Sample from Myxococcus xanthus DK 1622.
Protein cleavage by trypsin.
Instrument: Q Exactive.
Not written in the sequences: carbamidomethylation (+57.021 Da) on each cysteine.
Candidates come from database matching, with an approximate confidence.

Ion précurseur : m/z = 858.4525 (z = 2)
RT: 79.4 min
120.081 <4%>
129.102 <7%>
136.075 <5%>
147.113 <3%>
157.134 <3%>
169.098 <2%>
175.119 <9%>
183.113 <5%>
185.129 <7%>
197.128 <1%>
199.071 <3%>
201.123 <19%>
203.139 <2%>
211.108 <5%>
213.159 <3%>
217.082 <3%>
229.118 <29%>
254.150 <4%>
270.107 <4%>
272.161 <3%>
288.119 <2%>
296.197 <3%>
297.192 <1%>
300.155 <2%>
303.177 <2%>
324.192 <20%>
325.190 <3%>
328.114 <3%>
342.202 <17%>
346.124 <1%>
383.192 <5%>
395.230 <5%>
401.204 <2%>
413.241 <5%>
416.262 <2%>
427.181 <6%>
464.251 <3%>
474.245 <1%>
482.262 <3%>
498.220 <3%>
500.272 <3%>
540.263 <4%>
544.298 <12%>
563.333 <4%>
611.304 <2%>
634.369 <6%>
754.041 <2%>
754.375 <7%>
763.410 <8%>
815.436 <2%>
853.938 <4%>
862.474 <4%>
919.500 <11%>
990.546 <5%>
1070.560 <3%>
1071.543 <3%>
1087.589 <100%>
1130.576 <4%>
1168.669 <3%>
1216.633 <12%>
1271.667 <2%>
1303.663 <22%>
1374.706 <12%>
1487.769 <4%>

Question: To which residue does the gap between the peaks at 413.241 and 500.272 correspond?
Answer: Taking the difference yields 87.031, in agreement with serine (S), residue mass 87.032.

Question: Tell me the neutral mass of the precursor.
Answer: 1714.890 Da. Working: subtract the proton mass 1.00728 from the m/z, then multiply by 2.

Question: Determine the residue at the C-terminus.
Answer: Arginine, symbol R.

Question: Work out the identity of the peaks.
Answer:
y1 175.12
y2 303.18
y3 416.26
y4 563.33
y5 634.37
y6 763.41
y7 862.47
y8 919.50
y9 990.55
y10 1087.59
y10^2 544.30
y11 1216.63
y12 1303.66
y13 1374.71
b2 229.12
b3 342.20
b4 413.24
b5 500.27
y10-17 1070.56
b2-18 211.11
b3-18 324.19
b4-18 395.23
b5-18 482.26
b6-18 611.30
a2 201.12
internal LA-28 157.13
internal PA 169.10
internal LA 185.13
internal SE-18 199.07
internal VL 213.16
internal SE 217.08
internal LAS-18 254.15
internal ASE-18 270.11
internal LAS 272.16
internal ASE 288.12
internal VEA 300.16
internal LASE 401.20
immonium F 120.08

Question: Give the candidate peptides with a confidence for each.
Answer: EVLASEPAGVEAFLQR
How sure: 99%